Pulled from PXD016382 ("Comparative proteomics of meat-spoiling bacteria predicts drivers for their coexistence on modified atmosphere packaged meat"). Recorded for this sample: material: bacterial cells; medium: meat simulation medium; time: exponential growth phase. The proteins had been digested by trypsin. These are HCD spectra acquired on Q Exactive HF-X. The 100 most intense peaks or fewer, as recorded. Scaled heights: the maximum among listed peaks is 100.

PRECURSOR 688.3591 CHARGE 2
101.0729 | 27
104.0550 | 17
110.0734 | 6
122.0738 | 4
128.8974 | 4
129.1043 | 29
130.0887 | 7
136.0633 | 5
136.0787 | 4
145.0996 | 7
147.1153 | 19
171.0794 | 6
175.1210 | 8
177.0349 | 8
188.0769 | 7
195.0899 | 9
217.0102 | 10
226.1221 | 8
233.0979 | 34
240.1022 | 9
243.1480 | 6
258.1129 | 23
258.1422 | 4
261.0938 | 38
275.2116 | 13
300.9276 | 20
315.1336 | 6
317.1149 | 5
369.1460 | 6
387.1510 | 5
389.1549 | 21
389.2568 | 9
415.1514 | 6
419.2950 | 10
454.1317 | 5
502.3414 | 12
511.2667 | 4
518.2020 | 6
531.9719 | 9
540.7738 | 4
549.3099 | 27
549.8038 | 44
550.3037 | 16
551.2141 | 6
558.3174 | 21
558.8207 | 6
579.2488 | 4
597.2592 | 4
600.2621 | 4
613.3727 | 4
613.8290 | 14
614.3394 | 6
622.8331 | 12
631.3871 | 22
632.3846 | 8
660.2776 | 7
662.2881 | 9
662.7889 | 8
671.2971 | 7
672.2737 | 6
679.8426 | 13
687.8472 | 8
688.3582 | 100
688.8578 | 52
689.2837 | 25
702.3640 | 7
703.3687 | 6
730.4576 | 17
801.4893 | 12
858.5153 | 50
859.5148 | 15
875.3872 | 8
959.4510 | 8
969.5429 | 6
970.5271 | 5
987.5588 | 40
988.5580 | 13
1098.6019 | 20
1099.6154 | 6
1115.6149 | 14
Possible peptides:
1. MEQEGAVELNKK | 0.99
Modifications: none; Elemental formula: C57H98N16O21S; Calculated mass: 1374.6813 Da; Precursor error: +16.2 ppm; Bonds covered: 11 of 11; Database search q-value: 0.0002; Source protein: Ribonuclease R (rnr, A0A5F0MHQ2); Taxon: Carnobacterium divergens; Residues whose order the peaks leave open: none
Ion assignments: 101.07 imm. Q, 104.06 imm. M, 129.10 y1-H2O, 130.09 y1-NH3, 147.12 y1, 233.10 a2, 240.10 internal-EQ-H2O, 243.15 internal-NK, 258.11 internal-EQ, 261.09 b2, 275.21 y2, 315.13 internal-QEG, 389.15 b3, 389.26 y3, 502.34 y4, 518.20 b4, 549.31 y10-H2O++, 549.80 y10-NH3++, 550.30 y10-NH3++ M+1, 558.32 y10++, 558.82 y10++ M+1, 613.37 y5-H2O, 613.83 y11-H2O++, 622.83 y11++, 631.39 y5, 632.38 y5 M+1, 679.84 precursor-NH3++, 688.36 precursor++, 688.86 precursor++ M+1, 730.46 y6, 801.49 y7, 858.52 y8, 859.51 y8 M+1, 969.54 y9-H2O, 970.53 y9-NH3, 987.56 y9, 988.56 y9 M+1, 1098.60 y10-NH3, 1115.61 y10